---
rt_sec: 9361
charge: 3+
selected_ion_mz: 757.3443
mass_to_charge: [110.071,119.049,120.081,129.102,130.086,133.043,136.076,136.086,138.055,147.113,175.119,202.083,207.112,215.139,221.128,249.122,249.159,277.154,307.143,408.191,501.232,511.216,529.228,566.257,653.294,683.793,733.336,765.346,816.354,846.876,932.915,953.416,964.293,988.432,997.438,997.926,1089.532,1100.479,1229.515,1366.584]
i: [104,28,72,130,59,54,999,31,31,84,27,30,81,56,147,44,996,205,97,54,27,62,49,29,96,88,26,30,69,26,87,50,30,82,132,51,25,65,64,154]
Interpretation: YIEGDNLVHEFHYSGTTC(cam)K
Confidence: 99%
Other possibilities: -
Modifications: carbamidomethylation on C18; Chemical formula: C100H144N26O33S; Precursor error: +0.0 ppm; Explained intensity: 83%; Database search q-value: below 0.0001; Measured neutral mass: 2269.011 Da
Peak labels:
m/z 110.071: H immonium
m/z 120.081: F immonium
m/z 129.102: y1-18
m/z 130.086: y1-17
m/z 133.043: C(cam) immonium
m/z 136.076: Y immonium
m/z 147.113: y1
m/z 249.159: a2
m/z 277.154: b2
m/z 307.143: y2
m/z 408.191: y3
m/z 566.257: y5
m/z 653.294: y6
m/z 683.793: y11^2+
m/z 733.336: y12^2+
m/z 816.354: y7
m/z 932.915: y16^2+
m/z 953.416: y8
m/z 988.432: y17-18^2+
m/z 997.438: y17^2+
m/z 1100.479: y9
m/z 1229.515: y10
m/z 1366.584: y11

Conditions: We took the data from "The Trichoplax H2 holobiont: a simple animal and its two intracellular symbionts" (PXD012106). Source species: Trichoplax sp. H2. The sample: material: whole animals. For digestion, trypsin was used. Spectra from Q Exactive, fragmentation method HCD.